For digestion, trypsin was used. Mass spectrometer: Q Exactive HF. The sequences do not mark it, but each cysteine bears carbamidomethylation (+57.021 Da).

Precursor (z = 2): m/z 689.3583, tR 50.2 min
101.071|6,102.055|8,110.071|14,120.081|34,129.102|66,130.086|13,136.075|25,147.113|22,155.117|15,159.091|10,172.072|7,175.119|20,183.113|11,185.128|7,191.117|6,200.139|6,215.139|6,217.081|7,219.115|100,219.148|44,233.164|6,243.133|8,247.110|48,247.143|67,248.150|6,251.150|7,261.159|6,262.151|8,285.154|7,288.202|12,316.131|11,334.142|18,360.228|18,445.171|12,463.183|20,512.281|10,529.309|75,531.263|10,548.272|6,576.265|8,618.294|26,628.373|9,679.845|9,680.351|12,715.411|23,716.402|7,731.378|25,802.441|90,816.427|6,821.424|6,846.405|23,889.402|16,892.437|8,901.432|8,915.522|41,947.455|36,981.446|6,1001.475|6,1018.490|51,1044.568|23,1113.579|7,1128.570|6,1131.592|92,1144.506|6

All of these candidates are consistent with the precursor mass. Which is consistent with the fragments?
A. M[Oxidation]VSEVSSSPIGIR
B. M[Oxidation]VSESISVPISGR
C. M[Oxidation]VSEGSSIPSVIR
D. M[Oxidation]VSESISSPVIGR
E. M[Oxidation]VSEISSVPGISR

E; M[Oxidation]VSEISSVPGISR. Matched b and y ions stand at 8 for A, 10 for B, 8 for C, 9 for D and 13 for E.

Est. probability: 99%
Fragment annotation:
y1	175.119
y2	262.151
y5	529.309
y6	628.373
y7	715.411
y8	802.441
y9	915.522
y10	1044.568
y11	1131.592
b2	247.110
b3	334.142
b4	463.183
b5	576.265
y5-NH3	512.281
y11-H2O	1113.579
b2-CH4SO	183.113
b3-H2O	316.131
b4-H2O	445.171
a2	219.115
a5	548.272
p-H2O++	680.351
int(EI-CO)	215.139
int(SE)	217.081
int(EI)	243.133
immonium E	102.055